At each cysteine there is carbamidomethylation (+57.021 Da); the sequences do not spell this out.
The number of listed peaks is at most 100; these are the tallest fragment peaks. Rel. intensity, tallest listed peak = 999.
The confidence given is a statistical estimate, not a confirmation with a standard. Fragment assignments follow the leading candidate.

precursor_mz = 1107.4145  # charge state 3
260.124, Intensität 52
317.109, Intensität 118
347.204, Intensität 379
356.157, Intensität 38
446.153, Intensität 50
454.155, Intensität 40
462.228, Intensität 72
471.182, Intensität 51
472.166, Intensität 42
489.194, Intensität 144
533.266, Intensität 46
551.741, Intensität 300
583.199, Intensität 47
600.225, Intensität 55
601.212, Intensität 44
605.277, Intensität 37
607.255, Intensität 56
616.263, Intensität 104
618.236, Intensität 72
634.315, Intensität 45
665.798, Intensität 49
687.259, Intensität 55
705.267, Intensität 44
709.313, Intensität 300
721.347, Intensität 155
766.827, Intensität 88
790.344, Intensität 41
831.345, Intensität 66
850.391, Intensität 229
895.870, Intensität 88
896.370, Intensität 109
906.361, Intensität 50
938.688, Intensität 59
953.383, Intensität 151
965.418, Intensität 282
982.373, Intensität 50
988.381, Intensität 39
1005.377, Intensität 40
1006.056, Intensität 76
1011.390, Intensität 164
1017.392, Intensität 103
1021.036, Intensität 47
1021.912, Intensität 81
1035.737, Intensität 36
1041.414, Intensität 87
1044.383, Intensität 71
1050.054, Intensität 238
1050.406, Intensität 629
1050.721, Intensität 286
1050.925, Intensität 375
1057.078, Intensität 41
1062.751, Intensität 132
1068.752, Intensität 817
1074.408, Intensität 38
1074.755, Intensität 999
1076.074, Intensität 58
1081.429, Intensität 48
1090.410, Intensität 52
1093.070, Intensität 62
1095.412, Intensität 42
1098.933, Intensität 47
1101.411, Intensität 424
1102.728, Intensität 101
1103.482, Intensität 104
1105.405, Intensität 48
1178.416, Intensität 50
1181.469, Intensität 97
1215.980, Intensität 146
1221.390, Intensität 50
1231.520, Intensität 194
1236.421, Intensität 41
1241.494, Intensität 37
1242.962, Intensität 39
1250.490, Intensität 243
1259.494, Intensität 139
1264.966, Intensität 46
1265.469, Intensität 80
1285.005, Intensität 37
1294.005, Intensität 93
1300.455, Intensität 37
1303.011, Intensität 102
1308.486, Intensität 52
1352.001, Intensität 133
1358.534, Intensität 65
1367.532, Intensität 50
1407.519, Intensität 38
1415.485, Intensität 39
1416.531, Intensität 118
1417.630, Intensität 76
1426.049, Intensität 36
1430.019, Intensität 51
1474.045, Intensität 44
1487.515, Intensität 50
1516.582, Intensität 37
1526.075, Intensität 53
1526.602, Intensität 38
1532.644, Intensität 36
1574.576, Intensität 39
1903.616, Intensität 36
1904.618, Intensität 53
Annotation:
347.204: y3
462.228: y4
533.266: y5
634.315: y6
721.347: y7
850.391: y8
965.418: y9
551.741: y10(2+)
1231.520: y11
616.263: y11(2+)
665.798: y12(2+)
1417.630: y13
709.313: y13(2+)
1532.644: y14
766.827: y14(2+)
831.345: y15(2+)
895.870: y16(2+)
953.383: y17(2+)
1021.912: y18(2+)
1181.469: y21(2+)
1264.966: y22(2+)
1308.486: y23(2+)
1352.001: y24(2+)
1416.531: y25(2+)
1474.045: y26(2+)
1021.036: y27(3+)
1574.576: y28(2+)
1050.054: y28(3+)
260.124: b3
489.194: b5
618.236: b6
705.267: b7
1221.390: b11
1415.485: b13
1903.616: b17
1178.416: b21(2+)
1300.455: b23(2+)
1487.515: b27(2+)
607.255: y11-H2O(2+)
1041.414: y19-H2O(2+)
1098.933: y20-H2O(2+)
1215.980: y22-H3PO4(2+)
1259.494: y23-H3PO4(2+)
1303.011: y24-H3PO4(2+)
1367.532: y25-H3PO4(2+)
1407.519: y25-H2O(2+)
356.157: b4-H2O
471.182: b5-H2O
472.166: b5-NH3
600.225: b6-H2O
601.212: b6-NH3
687.259: b7-H2O
1074.755: prec-H3PO4(3+)
1101.411: prec-H2O(3+)
317.109: internal SND
446.153: internal SNDE
896.370: y16(2+) isotope
1265.469: y22(2+) isotope
1904.618: b17 isotope
Best hit: TASNDESSS(ph)FDGHDEEDSVEHDESTADTAR
Reliability: 99%
Modifications: phosphorylation on S9
Elemental formula: C126H187N38O66P
Share of listed intensity explained: 61%
Cleavages seen: 25 of 29
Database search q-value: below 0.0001
Neutral mass: 3319.222 Da

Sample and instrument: Organism of origin: Arabidopsis thaliana. Recorded for this sample: strain: Col-0; genotype: wild type; material: root; treatment: abscisic acid (ABA); dose: 50 µM; time: 0 min; extract: phosphopeptide enrichment (HAMMOC). The peptides come from proteins digested with trypsin. MS2 spectra: HCD, acquired on Q Exactive.